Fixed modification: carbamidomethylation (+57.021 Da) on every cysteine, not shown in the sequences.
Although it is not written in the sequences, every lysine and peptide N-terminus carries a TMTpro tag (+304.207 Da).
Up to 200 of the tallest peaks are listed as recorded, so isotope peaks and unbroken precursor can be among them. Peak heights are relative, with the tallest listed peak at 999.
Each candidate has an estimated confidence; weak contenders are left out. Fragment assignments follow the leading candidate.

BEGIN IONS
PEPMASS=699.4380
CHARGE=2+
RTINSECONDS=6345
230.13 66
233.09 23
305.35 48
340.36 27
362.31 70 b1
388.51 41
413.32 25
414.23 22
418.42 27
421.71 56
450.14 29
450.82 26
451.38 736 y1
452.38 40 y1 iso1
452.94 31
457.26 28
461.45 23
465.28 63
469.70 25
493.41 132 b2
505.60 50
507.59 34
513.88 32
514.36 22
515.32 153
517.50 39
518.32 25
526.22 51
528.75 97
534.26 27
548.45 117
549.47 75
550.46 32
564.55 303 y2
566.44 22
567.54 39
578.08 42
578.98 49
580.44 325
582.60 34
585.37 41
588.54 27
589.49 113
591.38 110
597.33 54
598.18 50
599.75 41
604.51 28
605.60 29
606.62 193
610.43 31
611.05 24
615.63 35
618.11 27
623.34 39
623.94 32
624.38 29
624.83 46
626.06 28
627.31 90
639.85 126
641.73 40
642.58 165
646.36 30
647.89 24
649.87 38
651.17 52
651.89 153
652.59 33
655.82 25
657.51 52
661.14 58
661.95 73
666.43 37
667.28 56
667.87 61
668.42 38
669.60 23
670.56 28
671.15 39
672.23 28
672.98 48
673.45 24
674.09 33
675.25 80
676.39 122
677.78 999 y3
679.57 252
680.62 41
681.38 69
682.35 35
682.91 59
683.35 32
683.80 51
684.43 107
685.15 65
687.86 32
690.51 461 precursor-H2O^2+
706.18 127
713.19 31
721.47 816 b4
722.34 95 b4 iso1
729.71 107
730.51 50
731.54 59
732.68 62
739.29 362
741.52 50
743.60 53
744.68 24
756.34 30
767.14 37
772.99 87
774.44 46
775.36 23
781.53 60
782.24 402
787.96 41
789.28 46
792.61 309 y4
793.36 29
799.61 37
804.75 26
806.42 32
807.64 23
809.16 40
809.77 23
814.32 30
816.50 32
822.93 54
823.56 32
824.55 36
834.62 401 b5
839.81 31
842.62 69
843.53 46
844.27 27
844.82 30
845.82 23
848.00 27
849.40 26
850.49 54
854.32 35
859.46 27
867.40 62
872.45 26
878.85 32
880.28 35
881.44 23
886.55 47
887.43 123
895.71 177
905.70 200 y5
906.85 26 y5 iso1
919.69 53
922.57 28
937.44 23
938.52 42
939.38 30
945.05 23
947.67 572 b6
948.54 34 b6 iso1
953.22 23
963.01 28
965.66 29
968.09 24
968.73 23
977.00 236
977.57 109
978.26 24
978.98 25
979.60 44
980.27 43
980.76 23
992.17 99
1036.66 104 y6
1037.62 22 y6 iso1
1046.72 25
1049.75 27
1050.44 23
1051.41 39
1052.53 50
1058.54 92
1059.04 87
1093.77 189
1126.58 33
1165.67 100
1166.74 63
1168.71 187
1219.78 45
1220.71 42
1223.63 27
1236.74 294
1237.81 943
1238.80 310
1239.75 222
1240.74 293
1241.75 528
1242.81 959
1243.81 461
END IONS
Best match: GMLDLLK, probability 99%
Theoretical neutral mass: 1396.8609 Da; Bond coverage: 6 of 6; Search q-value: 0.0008; Protein match: MAP kinase-activating death domain protein (Madd, Q80U28); Organism: Mus musculus; Precursor neutral mass: 1396.861 Da

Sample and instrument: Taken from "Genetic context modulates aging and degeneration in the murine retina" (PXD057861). Sample organism: Mus musculus. Experimental condition: material: retina; mixed conditions: nine mouse strains at 4, 12 and 18 months, both sexes, plus pooled carrier channel. The proteins underwent trypsin digestion. The fragmentation method was CID, and the measurements were made on Orbitrap Eclipse. Fragment masses are of low resolution, good to about 0.5 m/z.